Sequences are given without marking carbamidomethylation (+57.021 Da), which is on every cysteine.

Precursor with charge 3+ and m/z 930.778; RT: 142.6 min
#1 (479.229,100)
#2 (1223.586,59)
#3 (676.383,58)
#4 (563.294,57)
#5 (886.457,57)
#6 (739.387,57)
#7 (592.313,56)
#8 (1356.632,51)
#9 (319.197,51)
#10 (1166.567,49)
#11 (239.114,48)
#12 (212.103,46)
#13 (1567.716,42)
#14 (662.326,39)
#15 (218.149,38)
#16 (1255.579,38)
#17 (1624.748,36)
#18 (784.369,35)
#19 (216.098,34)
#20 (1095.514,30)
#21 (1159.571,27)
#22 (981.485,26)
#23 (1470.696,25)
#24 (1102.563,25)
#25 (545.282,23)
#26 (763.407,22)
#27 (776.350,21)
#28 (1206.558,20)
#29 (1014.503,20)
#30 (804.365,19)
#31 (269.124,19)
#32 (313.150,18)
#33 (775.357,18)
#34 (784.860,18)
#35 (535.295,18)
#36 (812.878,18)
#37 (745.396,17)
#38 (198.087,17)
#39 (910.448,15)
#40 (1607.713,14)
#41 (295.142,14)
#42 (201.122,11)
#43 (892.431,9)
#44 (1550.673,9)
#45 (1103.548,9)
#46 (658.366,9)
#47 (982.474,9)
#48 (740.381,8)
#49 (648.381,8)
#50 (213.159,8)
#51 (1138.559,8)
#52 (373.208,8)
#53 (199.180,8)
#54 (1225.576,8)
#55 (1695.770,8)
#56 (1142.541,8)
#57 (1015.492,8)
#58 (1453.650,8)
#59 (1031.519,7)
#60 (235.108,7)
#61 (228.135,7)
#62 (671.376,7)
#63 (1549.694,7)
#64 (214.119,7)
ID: HTGPGILSM[Oxidation]ANAGPNTN[Ammonia-loss]GSQFFICTAK
Confidence: likely
Measured neutral mass: 2789.312 Da
Interpreted peaks:
#1 (479.229,100) [y4]
#2 (1223.586,59) [b13]
#3 (676.383,58) [b7]
#4 (563.294,57) [b6]
#5 (886.457,57) [y7]
#6 (739.387,57) [y6]
#7 (592.313,56) [y5]
#8 (1356.632,51) [y12]
#9 (319.197,51) [y3]
#10 (1166.567,49) [b12]
#11 (239.114,48) [b2]
#12 (212.103,46) [int. PN]
#13 (1567.716,42) [y14]
#14 (662.326,39) [?]
#15 (218.149,38) [y2]
#16 (1255.579,38) [y11]
#17 (1624.748,36) [y15]
#18 (784.369,35) [y14(2+)]
#19 (216.098,34) [int. NT]
#20 (1095.514,30) [b11]
#21 (1159.571,27) [?]
#22 (981.485,26) [b10]
#23 (1470.696,25) [y13]
#24 (1102.563,25) [b12-64]
#25 (545.282,23) [b6-18]
#26 (763.407,22) [b8]
#27 (776.350,21) [?]
#28 (1206.558,20) [b13-17]
#29 (1014.503,20) [y8]
#30 (804.365,19) [y15-17(2+)]
#31 (269.124,19) [int. GPN]
#32 (313.150,18) [int. PNT]
#33 (775.357,18) [y14-18(2+)]
#34 (784.860,18) [?]
#35 (535.295,18) [?]
#36 (812.878,18) [y15(2+)]
#37 (745.396,17) [b8-18]
#38 (198.087,17) [int. NT-18]
#39 (910.448,15) [b9]
#40 (1607.713,14) [y15-17]
#41 (295.142,14) [int. FF]
#42 (201.122,11) [y2-17]
#43 (892.431,9) [b9-18]
#44 (1550.673,9) [y14-17]
#45 (1103.548,9) [?]
#46 (658.366,9) [b7-18]
#47 (982.474,9) [?]
#48 (740.381,8) [?]
#49 (648.381,8) [a7]
#50 (213.159,8) [?]
#51 (1138.559,8) [?]
#52 (373.208,8) [b8-18(2+)]
#53 (199.180,8) [?]
#54 (1225.576,8) [?]
#55 (1695.770,8) [y16]
#56 (1142.541,8) [?]
#57 (1015.492,8) [?]
#58 (1453.650,8) [y13-17]
#59 (1031.519,7) [?]
#60 (235.108,7) [?]
#61 (228.135,7) [?]
#62 (671.376,7) [?]
#63 (1549.694,7) [y14-18]
#64 (214.119,7) [?]

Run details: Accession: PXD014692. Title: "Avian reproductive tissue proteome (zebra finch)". The sample was taken from Taeniopygia guttata. The study characterises the germline-restricted chromosome (GRC) of the zebra finch and tests whether GRC-linked gene paralogs are translated. Testes from seven males and ovaries from two females were analysed by gel-fractionated shotgun proteomics, searching for peptides specific to GRC-linked versus autosomal paralogs. Conditions of this sample: run type: fraction series; extract: RIPA buffer protein extract, SDS-PAGE in-gel tryptic digest. Enzymatic digestion was performed using trypsin. The spectra come from Q Exactive, and fragmentation was by HCD.